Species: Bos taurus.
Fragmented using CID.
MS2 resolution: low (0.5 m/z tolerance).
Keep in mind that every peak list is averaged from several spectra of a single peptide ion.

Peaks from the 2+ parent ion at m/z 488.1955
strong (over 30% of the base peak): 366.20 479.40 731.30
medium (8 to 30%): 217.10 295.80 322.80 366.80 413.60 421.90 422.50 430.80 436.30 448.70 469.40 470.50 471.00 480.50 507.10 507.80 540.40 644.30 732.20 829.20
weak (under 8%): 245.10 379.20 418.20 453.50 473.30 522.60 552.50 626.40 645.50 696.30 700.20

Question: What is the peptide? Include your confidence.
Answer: DESHAGCEK, probability 0.99

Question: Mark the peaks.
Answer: 217.10 -> a2 | 245.10 -> b2 | 322.80 -> y6²⁺ | 366.20 -> y7²⁺ | 379.20 -> y3 | 418.20 -> y4-H2O | 421.90 -> y8-H2O²⁺ | 430.80 -> y8²⁺ | 436.30 -> y4 | 469.40 -> b4 | 479.40 -> p-H2O²⁺ | 507.10 -> y5 | 540.40 -> b5 | 626.40 -> y6-H2O | 644.30 -> y6 | 700.20 -> b7 | 731.30 -> y7 | 732.20 -> y7 M+1 | 829.20 -> b8

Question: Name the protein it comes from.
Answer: Albumin (ALB, P02769), residues 80 to 88.